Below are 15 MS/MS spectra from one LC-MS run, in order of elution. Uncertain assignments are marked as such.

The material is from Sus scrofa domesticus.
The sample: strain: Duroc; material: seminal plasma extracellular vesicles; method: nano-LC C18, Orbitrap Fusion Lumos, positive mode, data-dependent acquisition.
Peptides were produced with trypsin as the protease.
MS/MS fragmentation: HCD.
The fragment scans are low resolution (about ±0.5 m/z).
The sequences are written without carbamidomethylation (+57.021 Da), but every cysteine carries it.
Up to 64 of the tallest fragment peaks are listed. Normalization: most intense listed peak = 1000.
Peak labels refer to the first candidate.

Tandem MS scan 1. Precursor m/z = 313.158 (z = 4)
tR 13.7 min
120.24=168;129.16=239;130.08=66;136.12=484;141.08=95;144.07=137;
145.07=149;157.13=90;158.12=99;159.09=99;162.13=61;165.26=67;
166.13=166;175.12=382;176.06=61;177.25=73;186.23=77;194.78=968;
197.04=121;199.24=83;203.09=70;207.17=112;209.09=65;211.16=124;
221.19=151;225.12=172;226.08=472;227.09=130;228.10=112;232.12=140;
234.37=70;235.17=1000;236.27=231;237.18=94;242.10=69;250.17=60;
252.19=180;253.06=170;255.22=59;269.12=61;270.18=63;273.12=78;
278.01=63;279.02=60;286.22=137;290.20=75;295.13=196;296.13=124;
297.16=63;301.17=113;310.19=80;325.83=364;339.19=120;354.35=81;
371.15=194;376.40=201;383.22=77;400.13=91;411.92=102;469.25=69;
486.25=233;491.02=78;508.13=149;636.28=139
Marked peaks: [(175.12, "y(1) +R"), (194.78, "y(3) 2+ +GR"), (325.83, "y(5) 2+ +FD"), (376.40, "y(6) 2+ +T"), (235.17, "b(2) +PH"), (158.12, "y(1)-NH3"), (486.25, "y(4)-NH3"), (207.17, "a(2)"), (120.24, "immonium F"), (136.12, "immonium Y")]
Match: PHYTTFDGRR (99%)

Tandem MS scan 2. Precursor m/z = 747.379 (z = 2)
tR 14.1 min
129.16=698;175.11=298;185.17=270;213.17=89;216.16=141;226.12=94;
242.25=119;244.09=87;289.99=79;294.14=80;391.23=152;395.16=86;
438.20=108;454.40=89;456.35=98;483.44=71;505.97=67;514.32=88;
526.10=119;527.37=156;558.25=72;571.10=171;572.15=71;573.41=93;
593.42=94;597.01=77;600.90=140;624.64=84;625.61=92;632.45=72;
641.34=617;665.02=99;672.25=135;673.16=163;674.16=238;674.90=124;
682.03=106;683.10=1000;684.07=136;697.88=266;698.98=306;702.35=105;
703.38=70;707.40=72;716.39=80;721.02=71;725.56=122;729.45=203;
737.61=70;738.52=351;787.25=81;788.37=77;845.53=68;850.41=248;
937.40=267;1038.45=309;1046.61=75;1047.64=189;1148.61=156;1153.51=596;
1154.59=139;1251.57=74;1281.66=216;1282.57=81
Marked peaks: [(175.11, "y(1) +R"), (391.23, "y(3) +TD"), (850.41, "y(8)"), (937.40, "y(9) +S"), (1038.45, "y(10) +T"), (1153.51, "y(11) +D"), (1281.66, "y(12) +K"), (641.34, "y(12) 2+"), (697.88, "y(13) 2+ +I"), (213.17, "b(2) +VI"), (456.35, "b(4) +KD"), (632.45, "y(12)-H2O 2+"), (438.20, "b(4)-H2O"), (185.17, "a(2)"), (738.52, "p-H2O 2+"), (1154.59, "y(11) isotope"), (1282.57, "y(12) isotope")]
Match: VIKDTSGSISN[Deamidated]TDR (98%)

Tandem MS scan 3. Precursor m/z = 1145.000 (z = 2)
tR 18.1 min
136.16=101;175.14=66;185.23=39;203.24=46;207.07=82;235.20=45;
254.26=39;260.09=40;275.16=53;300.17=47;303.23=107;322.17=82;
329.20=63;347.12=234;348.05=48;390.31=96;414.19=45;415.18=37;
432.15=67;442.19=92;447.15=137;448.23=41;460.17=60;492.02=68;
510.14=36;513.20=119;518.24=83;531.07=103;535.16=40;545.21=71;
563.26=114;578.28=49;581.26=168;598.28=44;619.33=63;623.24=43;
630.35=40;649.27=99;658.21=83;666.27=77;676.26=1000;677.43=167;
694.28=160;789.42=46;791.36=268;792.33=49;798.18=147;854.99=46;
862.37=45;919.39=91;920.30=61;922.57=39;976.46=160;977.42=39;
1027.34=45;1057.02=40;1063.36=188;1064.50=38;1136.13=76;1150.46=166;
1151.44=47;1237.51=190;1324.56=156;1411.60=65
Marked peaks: [(175.14, "y(1) +R"), (303.23, "y(3) +GA"), (390.31, "y(4) +S"), (447.15, "y(5) +G"), (518.24, "y(6) +A"), (619.33, "y(7) +T"), (862.37, "y(10) +AN[Deamidated]G"), (919.39, "y(11) +G"), (976.46, "y(12) +G"), (1063.36, "y(13) +S"), (1150.46, "y(14) +S"), (1237.51, "y(15) +S"), (1324.56, "y(16) +S"), (1411.60, "y(17) +S"), (854.99, "y(20) 2+ +LPS"), (235.20, "b(2) +AY"), (322.17, "b(3) +S"), (581.26, "b(6) +GSD"), (694.28, "b(7) +L"), (658.21, "y(8)-H2O"), (563.26, "b(6)-H2O"), (207.07, "a(2)"), (666.27, "a(7)"), (676.26, "y(8) or b(7)-H2O"), (791.36, "y(9) or b(8)"), (1136.13, "p-H2O 2+"), (136.16, "immonium Y"), (920.30, "y(11) isotope"), (977.42, "y(12) isotope"), (1064.50, "y(13) isotope"), (1151.44, "y(14) isotope")]
Match: AYSGSDLPSSSSSSGGAN[Deamidated]GTAGSGAR (98%)

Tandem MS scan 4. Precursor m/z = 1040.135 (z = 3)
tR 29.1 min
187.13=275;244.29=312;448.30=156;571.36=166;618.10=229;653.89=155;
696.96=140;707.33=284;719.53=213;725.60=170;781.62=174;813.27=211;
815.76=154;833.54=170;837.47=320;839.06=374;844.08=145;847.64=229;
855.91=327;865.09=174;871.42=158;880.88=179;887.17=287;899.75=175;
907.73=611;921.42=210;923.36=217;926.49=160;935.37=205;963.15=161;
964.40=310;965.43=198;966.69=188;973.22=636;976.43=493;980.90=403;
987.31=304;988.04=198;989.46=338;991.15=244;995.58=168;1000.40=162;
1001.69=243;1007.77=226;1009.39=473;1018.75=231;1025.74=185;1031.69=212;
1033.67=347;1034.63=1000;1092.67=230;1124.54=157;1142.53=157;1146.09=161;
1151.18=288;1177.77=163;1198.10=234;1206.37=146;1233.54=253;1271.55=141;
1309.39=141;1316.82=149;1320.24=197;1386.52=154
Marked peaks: none
Match: unassigned

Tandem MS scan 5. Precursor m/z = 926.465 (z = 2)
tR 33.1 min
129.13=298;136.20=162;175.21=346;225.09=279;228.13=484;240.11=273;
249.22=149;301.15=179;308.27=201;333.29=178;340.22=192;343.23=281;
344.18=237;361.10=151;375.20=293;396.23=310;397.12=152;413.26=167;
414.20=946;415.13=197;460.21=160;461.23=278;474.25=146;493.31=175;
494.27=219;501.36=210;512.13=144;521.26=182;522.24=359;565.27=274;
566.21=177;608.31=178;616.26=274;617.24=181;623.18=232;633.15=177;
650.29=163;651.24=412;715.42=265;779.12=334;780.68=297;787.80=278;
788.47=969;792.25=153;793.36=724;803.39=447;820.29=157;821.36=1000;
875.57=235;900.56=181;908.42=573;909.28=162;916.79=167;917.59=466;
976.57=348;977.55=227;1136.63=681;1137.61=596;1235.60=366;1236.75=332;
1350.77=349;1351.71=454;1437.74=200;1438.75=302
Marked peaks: [(175.21, "y(1) +R"), (375.20, "y(3) +SL"), (474.25, "y(4) +V"), (788.47, "y(7) +NTV"), (976.57, "y(9) +TS"), (1136.63, "y(10) +C"), (1235.60, "y(11) +V"), (1350.77, "y(12) +D"), (1437.74, "y(13) +S"), (414.20, "b(3) +LYH"), (501.36, "b(4) +S"), (616.26, "b(5) +D"), (715.42, "b(6) +V"), (396.23, "b(3)-H2O"), (249.22, "a(2)"), (875.57, "y(8) or b(7)"), (916.79, "p-H2O 2+"), (136.20, "immonium Y"), (415.13, "b(3) isotope"), (977.55, "y(9) isotope"), (1137.61, "y(10) isotope"), (1236.75, "y(11) isotope")]
Match: LYHSDVCTSNTVVSLR selected as M+1 (99%)

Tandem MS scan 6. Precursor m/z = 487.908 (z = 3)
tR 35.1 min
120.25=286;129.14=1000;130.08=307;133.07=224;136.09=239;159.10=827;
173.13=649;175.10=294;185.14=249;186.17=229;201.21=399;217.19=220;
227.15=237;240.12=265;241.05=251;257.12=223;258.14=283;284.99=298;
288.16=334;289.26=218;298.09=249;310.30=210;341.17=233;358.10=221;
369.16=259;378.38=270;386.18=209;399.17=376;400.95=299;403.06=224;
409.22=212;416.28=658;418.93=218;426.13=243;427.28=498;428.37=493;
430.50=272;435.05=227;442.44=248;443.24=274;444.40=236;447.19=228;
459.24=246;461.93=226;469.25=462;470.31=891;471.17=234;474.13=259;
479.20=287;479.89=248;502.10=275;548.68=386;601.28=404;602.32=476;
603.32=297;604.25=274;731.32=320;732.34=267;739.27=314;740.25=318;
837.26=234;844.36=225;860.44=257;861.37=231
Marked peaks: [(175.10, "y(1) +R"), (288.16, "y(2) +L"), (416.28, "y(3) +Q"), (602.32, "y(4) +W"), (731.32, "y(5) +E"), (860.44, "y(6) +E"), (258.14, "b(2) +KE"), (502.10, "b(4) +DE"), (601.28, "b(5) +V"), (240.12, "b(2)-H2O"), (430.50, "b(7) 2+ or y(6) 2+"), (159.10, "immonium W")]
Match: KEDEVEEWQLR selected as M+1 (99%)

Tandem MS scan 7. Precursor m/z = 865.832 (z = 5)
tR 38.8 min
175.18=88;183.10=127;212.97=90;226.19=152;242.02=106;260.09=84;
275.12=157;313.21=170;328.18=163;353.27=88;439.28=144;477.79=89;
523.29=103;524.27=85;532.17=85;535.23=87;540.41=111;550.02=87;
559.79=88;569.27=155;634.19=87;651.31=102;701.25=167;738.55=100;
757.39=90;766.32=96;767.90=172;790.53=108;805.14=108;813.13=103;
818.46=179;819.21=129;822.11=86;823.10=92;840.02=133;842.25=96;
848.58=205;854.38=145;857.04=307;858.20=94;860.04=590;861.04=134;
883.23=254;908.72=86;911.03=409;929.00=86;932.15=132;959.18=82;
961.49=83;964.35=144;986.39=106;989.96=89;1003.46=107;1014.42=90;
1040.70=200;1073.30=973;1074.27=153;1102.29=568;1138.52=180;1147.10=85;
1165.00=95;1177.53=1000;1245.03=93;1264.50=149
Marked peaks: [(175.18, "y(1) +R"), (1264.50, "y(9)"), (701.25, "y(10) 2+ +H"), (989.96, "y(15) 2+"), (1147.10, "y(18) 2+ +PGC"), (1040.70, "y(25) 3+"), (1073.30, "y(26) 3+ +P"), (1102.29, "y(27) 3+ +S"), (328.18, "b(3) +QAQ"), (569.27, "b(5) +QI"), (183.10, "b(2)-NH3"), (651.31, "b(6)-NH3"), (1003.46, "b(9)-H2O"), (860.04, "y(20) 3+ or y(6)")]
Match: QAQQIVQPQSPLVDSQRKPGCYDNGKHYQINQQWER selected as M+1 (85%); alternatively anything else (15%)

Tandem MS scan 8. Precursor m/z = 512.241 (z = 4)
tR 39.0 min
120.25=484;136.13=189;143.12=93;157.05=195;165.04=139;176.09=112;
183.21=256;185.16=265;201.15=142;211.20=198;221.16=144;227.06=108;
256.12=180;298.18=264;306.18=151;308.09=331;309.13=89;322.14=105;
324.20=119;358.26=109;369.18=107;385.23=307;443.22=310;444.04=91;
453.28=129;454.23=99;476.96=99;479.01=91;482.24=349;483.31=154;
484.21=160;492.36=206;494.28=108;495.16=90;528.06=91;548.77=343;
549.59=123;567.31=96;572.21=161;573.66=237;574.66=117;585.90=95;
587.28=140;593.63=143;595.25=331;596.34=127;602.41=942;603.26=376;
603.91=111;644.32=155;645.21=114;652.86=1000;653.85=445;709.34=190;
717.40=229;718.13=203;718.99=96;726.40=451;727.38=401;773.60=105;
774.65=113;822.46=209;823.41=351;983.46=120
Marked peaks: [(306.18, "y(2) +RM"), (443.22, "y(3) +H"), (572.21, "y(4) +E"), (709.34, "y(5) +H"), (823.41, "y(6) +N"), (983.46, "y(7) +C"), (492.36, "y(7) 2+"), (573.66, "y(8) 2+ +Y"), (602.41, "y(9) 2+ +G"), (652.86, "y(10) 2+ +T"), (726.40, "y(11) 2+ +F"), (185.16, "b(2) +IA"), (256.12, "b(3) +A"), (385.23, "b(4) +E"), (482.24, "b(5) +P"), (595.25, "b(6) +L"), (120.25, "immonium F"), (136.13, "immonium Y"), (444.04, "y(3) isotope"), (483.31, "b(5) isotope"), (596.34, "b(6) isotope")]
Match: IAAEPLFTGYCNHEHRM (99%)

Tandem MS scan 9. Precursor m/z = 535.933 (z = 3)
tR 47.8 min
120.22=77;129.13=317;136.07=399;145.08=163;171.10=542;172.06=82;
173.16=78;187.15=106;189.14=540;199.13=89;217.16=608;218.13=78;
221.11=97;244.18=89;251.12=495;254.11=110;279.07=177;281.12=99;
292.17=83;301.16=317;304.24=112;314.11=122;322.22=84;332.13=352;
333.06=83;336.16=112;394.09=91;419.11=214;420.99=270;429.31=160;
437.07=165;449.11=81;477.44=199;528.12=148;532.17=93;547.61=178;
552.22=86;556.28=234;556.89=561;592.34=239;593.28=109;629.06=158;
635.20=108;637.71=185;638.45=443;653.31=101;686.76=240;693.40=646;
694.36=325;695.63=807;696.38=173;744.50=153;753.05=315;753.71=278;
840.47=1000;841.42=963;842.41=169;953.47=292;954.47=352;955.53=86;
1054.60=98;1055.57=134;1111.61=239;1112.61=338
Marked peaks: [(244.18, "y(2) +PK"), (301.16, "y(3) +G"), (429.31, "y(4) +K"), (592.34, "y(5) +Y"), (693.40, "y(6) +T"), (840.47, "y(7) +F"), (420.99, "y(7) 2+"), (281.12, "y(7) 3+"), (953.47, "y(8) +I"), (477.44, "y(8) 2+"), (1054.60, "y(9) +T"), (528.12, "y(9) 2+"), (1111.61, "y(10) +G"), (556.28, "y(10) 2+"), (637.71, "y(11) 2+ +Y"), (695.63, "y(12) 2+ +D"), (753.05, "y(13) 2+ +D"), (217.16, "b(2) +TD"), (332.13, "b(3) +D"), (552.22, "b(5) +YG"), (129.13, "y(1)-H2O"), (199.13, "b(2)-H2O"), (314.11, "b(3)-H2O"), (635.20, "b(6)-H2O"), (189.14, "a(2)"), (653.31, "b(6) or b(11) 2+"), (120.22, "immonium F"), (136.07, "immonium Y"), (593.28, "y(5) isotope"), (694.36, "y(6) isotope")]
Match: TDDYGTIFTYKGPK (99%)

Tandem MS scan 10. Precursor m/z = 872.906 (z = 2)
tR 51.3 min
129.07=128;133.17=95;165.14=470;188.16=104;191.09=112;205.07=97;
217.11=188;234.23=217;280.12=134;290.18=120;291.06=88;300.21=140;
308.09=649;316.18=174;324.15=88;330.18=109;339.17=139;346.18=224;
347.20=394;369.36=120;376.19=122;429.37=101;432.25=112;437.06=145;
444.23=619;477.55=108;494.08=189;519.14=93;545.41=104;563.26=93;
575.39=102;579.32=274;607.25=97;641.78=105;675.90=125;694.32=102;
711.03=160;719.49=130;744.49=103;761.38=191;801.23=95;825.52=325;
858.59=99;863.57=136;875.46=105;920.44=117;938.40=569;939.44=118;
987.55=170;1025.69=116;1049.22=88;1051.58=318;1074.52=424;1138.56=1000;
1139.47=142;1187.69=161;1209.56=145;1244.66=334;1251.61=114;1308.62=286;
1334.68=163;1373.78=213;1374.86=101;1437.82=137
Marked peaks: [(324.15, "y(3) +GM[Oxidation]T"), (825.52, "y(8)"), (938.40, "y(9) +L"), (1051.58, "y(10) +I"), (1138.56, "y(11) +S"), (1251.61, "y(12) +L"), (1308.62, "y(13) +G"), (1437.82, "y(14) +E"), (719.49, "y(14) 2+"), (308.09, "b(2) +FC"), (437.06, "b(3) +E"), (494.08, "b(4) +G"), (607.25, "b(5) +L"), (694.32, "b(6) +S"), (920.44, "b(8) +IL"), (1334.68, "b(12)"), (290.18, "b(2)-H2O"), (280.12, "a(2)"), (579.32, "a(5)"), (939.44, "y(9) isotope"), (1139.47, "y(11) isotope")]
Match: FCEGLSILNRGSSGM[Oxidation]T (99%)

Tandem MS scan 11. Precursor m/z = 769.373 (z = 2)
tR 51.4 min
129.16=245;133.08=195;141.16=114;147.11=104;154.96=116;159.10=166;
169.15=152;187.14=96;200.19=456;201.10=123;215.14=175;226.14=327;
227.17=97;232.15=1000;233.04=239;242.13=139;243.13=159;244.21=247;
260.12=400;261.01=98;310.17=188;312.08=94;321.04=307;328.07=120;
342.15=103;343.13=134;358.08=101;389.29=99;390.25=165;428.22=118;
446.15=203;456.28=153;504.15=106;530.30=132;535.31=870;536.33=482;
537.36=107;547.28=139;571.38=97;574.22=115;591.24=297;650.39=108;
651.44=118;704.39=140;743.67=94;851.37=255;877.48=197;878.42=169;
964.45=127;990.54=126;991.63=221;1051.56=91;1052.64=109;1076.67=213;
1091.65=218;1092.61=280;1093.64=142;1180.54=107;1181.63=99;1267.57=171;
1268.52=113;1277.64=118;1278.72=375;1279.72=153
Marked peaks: [(390.25, "y(3) +HAY"), (504.15, "y(4) +N"), (591.24, "y(5) +S"), (704.39, "y(6) +I"), (851.37, "y(7) +F"), (964.45, "y(8) +L"), (1051.56, "y(9) +S"), (1180.54, "y(10) +E"), (1267.57, "y(11) +S"), (129.16, "b(2) +GA"), (200.19, "b(3) +A"), (358.08, "b(5) +AS"), (574.22, "b(7) +ES"), (243.13, "a(4)"), (1181.63, "y(10) isotope"), (1268.52, "y(11) isotope")]
Match: GAAASESLFISNHAY (90%)

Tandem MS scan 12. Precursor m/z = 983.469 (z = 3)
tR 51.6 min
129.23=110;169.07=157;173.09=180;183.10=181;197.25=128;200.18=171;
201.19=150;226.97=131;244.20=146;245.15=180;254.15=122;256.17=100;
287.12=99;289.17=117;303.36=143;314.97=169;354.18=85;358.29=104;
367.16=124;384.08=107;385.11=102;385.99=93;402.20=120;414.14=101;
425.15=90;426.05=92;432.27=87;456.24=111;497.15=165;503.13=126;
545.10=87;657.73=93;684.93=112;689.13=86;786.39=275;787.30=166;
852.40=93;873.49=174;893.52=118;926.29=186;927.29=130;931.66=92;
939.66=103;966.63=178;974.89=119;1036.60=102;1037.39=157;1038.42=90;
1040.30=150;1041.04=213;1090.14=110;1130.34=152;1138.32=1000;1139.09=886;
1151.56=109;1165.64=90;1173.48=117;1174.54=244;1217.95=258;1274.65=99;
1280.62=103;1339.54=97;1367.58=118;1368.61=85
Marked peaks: [(303.36, "y(2) +RK"), (432.27, "y(3) +E"), (786.39, "y(6) +PWA"), (873.49, "y(7) +S"), (1036.60, "y(8) +Y"), (1151.56, "y(9) +D"), (1280.62, "y(10) +E"), (1367.58, "y(11) +S"), (1040.30, "y(19) 2+"), (1138.32, "y(21) 2+ +PV"), (1173.48, "y(22) 2+ +A"), (1274.65, "y(24) 2+ +DS"), (684.93, "b(15) 2+"), (1130.34, "b(23) 2+"), (129.23, "y(1)-H2O"), (183.10, "b(2)-H2O"), (254.15, "b(3)-H2O"), (852.40, "b(9)-NH3"), (173.09, "a(2)"), (244.20, "a(3)"), (787.30, "y(6) isotope")]
Match: LSAQDSAPVLNGASGPDSEDYSPWAERK selected as M+1 (95%); alternatively LSAQDSAPVLN[Deamidated]GASGPDSEDYSPWAERK (5%)
The extra dalton could be deamidation or an isotope peak.

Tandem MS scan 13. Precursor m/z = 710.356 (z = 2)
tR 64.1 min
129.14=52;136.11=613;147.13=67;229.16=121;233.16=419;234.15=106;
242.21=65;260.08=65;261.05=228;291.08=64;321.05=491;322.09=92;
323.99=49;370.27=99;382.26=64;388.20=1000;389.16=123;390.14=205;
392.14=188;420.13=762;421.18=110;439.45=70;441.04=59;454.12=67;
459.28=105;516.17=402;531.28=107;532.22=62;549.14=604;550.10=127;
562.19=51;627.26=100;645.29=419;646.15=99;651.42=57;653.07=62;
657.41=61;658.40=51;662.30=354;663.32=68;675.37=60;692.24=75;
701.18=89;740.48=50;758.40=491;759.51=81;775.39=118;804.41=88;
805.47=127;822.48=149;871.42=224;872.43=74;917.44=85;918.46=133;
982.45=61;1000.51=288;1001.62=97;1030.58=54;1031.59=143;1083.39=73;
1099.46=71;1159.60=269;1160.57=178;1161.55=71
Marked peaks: [(147.13, "y(1) +K"), (234.15, "y(2) +S"), (291.08, "y(3) +G"), (388.20, "y(4) +P"), (459.28, "y(5) +A"), (516.17, "y(6) +G"), (645.29, "y(7) +E"), (758.40, "y(8) +L"), (871.42, "y(9) +I"), (1000.51, "y(10) +E"), (1099.46, "y(11) +V"), (321.05, "b(2) +[Formyl]-EY"), (420.13, "b(3) +V"), (549.14, "b(4) +E"), (662.30, "b(5) +I"), (775.39, "b(6) +L"), (129.14, "y(1)-H2O"), (370.27, "y(4)-H2O"), (627.26, "y(7)-H2O"), (740.48, "y(8)-H2O"), (982.45, "y(10)-H2O"), (531.28, "b(4)-H2O"), (392.14, "a(3)"), (701.18, "p-H2O 2+"), (136.11, "immonium Y"), (389.16, "y(4) isotope"), (421.18, "b(3) isotope"), (550.10, "b(4) isotope"), (646.15, "y(7) isotope"), (663.32, "b(5) isotope"), (759.51, "y(8) isotope"), (872.43, "y(9) isotope"), (1001.62, "y(10) isotope")]
Match: [Formyl]-EYVEILEGAPGSK (90%)

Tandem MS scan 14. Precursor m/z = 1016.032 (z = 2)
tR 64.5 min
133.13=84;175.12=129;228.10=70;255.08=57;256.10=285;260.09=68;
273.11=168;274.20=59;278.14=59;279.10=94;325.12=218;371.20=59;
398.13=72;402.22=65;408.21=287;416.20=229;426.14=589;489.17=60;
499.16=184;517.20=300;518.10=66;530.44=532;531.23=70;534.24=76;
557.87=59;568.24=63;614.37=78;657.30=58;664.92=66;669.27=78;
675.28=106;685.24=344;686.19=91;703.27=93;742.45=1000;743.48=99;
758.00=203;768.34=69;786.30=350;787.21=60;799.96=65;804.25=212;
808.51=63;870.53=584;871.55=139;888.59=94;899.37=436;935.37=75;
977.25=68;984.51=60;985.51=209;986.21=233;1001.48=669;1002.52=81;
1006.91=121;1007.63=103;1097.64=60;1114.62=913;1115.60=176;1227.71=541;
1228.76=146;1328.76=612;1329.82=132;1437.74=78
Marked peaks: [(175.12, "y(1) +R"), (274.20, "y(2) +V"), (402.22, "y(3) +K"), (530.44, "y(4) +Q"), (742.45, "y(6) +PD"), (870.53, "y(7) +K"), (1001.48, "y(8) +M"), (1114.62, "y(9) +L"), (557.87, "y(9) 2+"), (1227.71, "y(10) +I"), (614.37, "y(10) 2+"), (1328.76, "y(11) +T"), (664.92, "y(11) 2+"), (758.00, "y(12) 2+ +W"), (808.51, "y(13) 2+ +T"), (888.59, "y(14) 2+ +C"), (256.10, "b(2) +[Formyl]-NL"), (416.20, "b(3) +C"), (517.20, "b(4) +T"), (703.27, "b(5) +W"), (804.25, "b(6) +T"), (984.51, "y(8)-NH3"), (1097.64, "y(9)-NH3"), (398.13, "b(3)-H2O"), (499.16, "b(4)-H2O"), (685.24, "b(5)-H2O"), (786.30, "b(6)-H2O"), (899.37, "b(7)-H2O"), (228.10, "a(2)"), (489.17, "a(4)"), (675.28, "a(5)"), (1006.91, "p-H2O 2+"), (518.10, "b(4) isotope"), (743.48, "y(6) isotope"), (871.55, "y(7) isotope"), (1002.52, "y(8) isotope"), (1115.60, "y(9) isotope"), (1228.76, "y(10) isotope"), (1329.82, "y(11) isotope")]
Match: [Formyl]-NLCTWTILMKPDQKVR (80%); alternatively anything else (20%)

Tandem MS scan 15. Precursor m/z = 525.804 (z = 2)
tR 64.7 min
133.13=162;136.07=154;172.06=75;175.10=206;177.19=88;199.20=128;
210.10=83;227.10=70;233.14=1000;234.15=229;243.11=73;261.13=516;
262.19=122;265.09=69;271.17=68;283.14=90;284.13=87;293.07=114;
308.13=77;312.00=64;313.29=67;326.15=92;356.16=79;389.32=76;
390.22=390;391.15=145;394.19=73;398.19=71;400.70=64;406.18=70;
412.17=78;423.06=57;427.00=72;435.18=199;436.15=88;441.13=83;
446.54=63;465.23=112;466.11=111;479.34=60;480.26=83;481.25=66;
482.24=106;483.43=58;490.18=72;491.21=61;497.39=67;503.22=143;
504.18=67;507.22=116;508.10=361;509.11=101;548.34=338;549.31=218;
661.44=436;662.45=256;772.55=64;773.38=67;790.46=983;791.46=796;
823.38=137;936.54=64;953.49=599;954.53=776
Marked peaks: [(175.10, "y(1) +R"), (435.18, "y(3) +FL"), (548.34, "y(4) +I"), (661.44, "y(5) +I"), (790.46, "y(6) +E"), (953.49, "y(7) +Y"), (261.13, "b(2) +PY"), (390.22, "b(3) +E"), (503.22, "b(4) +I"), (271.17, "y(2)-NH3"), (772.55, "y(6)-H2O"), (773.38, "y(6)-NH3"), (936.54, "y(7)-NH3"), (243.11, "b(2)-H2O"), (233.14, "a(2)"), (136.07, "immonium Y"), (391.15, "b(3) isotope")]
Match: PYEIIFLR (99%)